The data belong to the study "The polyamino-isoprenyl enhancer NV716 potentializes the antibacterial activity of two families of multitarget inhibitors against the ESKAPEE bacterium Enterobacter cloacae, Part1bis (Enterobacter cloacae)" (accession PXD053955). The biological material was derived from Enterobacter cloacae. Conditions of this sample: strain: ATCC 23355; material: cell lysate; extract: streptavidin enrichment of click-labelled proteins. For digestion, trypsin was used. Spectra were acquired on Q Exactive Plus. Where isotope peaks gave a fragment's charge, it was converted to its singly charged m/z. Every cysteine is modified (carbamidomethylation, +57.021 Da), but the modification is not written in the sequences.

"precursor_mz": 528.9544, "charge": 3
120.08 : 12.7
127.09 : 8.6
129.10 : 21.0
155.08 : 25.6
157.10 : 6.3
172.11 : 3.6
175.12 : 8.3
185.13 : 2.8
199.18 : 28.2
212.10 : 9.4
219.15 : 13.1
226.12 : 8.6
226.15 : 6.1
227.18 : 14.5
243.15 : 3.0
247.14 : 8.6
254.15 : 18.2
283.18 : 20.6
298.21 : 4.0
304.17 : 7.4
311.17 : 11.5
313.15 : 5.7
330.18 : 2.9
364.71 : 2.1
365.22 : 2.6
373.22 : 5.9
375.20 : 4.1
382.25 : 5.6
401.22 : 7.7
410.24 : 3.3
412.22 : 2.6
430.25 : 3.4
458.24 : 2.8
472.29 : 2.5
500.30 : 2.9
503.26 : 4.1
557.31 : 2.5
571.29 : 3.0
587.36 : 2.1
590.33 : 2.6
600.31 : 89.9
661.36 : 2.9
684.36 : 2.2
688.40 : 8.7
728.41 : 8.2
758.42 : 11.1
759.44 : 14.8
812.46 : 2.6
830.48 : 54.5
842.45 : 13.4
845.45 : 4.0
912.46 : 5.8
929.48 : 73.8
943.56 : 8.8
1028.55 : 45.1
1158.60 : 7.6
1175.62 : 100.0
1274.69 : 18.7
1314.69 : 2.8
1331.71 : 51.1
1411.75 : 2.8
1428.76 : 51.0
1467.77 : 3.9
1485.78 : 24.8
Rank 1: VGPGVFVSNKPQAER - high
Chemical formula: C70H113N21O21
Bond coverage: 14 of 14
Marked peaks: y1 = 175.12, y2 = 304.17, y3 = 375.20, y4 = 503.26, y5 = 600.31, y6 = 728.41, y6++ = 364.71, y7 = 842.45, y8 = 929.48, y9 = 1028.55, y10 = 1175.62, y11 = 1274.69, y12 = 1331.71, y13 = 1428.76, y14 = 1485.78, b2 = 157.10, b3 = 254.15, b4 = 311.17, b5 = 410.24, b6 = 557.31, y8-NH3 = 912.46, y10-NH3 = 1158.60, y12-NH3 = 1314.69, y13-NH3 = 1411.75, y14-H2O = 1467.77, a2 = 129.10, a3 = 226.15, a4 = 283.18, a5 = 382.25, int. GP-CO = 127.09, int. GP = 155.08, int. GPG = 212.10, int. VF-CO = 219.15, int. PQ = 226.12, int. NK = 243.15, int. VF = 247.14, int. SNK = 330.18, int. PGVF = 401.22, imm F = 120.08